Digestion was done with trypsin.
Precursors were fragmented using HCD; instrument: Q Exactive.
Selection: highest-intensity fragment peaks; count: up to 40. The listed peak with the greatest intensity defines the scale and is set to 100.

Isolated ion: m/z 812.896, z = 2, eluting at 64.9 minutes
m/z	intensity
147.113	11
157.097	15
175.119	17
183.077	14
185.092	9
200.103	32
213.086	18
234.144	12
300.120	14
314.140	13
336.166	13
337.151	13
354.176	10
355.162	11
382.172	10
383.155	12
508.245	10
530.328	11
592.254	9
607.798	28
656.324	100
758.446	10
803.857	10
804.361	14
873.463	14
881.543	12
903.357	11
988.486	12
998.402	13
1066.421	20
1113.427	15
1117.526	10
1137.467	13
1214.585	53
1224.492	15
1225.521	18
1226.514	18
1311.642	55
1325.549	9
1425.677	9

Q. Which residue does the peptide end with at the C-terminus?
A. That is arginine (R).

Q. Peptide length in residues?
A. A total of 14 residues.

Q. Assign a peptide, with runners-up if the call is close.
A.
1) AQNPPEDDEVLIER (99%)

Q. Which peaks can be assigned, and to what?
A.
- y(1), 175.119
- b(2)-NH3, 183.077
- b(2), 200.103
- b(3), 314.140
- b(5), 508.245
- y(4), 530.328
- y(10)++, 607.798
- y(11)++, 656.324
- y(6), 758.446
- y(7), 873.463
- y(8), 988.486
- y(9), 1117.526
- y(10), 1214.585
- y(11), 1311.642
- y(12), 1425.677